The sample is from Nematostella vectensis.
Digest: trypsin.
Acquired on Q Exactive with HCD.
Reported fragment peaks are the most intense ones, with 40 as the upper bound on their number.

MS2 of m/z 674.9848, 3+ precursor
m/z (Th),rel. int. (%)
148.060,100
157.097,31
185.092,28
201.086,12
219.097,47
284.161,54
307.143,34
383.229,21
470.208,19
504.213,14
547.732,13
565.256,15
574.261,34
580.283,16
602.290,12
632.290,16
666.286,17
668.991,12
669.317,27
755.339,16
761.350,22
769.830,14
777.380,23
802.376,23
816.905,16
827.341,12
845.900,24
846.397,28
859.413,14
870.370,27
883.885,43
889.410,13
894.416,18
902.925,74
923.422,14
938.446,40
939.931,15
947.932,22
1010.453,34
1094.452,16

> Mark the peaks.
- y2, 307.143
- y3, 470.208
- y6, 755.339
- y7, 870.370
- y8^2, 504.213
- y9, 1094.452
- y9^2, 547.732
- y14^2, 769.830
- y15^2, 827.341
- y16^2, 883.885
- y17^2, 947.932
- y17^3, 632.290
- b15^2, 777.380
- parent-H2O^3, 668.991
- parent-NH3^3, 669.317

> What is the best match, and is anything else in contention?
KKLDSTNAASHDGEVYC[+57.0215]K, 90%